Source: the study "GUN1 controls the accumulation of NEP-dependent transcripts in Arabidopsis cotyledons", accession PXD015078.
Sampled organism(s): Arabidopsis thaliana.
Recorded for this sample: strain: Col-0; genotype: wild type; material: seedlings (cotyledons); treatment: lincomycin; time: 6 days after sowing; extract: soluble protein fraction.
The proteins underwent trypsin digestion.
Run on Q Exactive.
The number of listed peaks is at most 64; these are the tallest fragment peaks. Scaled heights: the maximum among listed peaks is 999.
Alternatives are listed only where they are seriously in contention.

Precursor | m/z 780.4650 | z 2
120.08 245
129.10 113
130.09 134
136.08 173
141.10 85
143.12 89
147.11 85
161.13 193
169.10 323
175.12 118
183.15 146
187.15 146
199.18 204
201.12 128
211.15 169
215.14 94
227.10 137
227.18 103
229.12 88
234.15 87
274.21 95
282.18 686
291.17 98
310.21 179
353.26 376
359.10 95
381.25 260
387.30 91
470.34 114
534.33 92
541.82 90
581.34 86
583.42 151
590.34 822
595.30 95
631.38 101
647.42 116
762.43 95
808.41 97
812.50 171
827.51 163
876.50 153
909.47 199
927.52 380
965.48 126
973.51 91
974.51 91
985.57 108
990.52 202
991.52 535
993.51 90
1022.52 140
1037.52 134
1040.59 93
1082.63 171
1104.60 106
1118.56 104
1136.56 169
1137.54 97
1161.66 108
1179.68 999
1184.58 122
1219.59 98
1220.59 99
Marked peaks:
129.10: y1-H2O+
130.09: y1-NH3+
141.10: a2+
147.11: y1+
169.10: b2+
234.15: y2+
282.18: b3+
310.21: int(PLV)
353.26: a4+
381.25: b4+
541.82: y11++
581.34: y12-H2O++
590.34: y12++
631.38: y6+
827.51: y8+
985.57: y10+
1082.63: y11+
1161.66: y12-H2O+
1179.68: y12+
Best candidate: APLVPPGTPVVNALSK
Certainty: confident
Mods: none | Chemical formula: C72H122N18O20 | Calculated monoisotopic mass: 1558.9083 Da | Error: +4.6 ppm | Matched intensity: 44% | Bond coverage: 9 of 15 | Residues the ladder does not order: A1-P2, G7-T8, P9-V10, V11-L14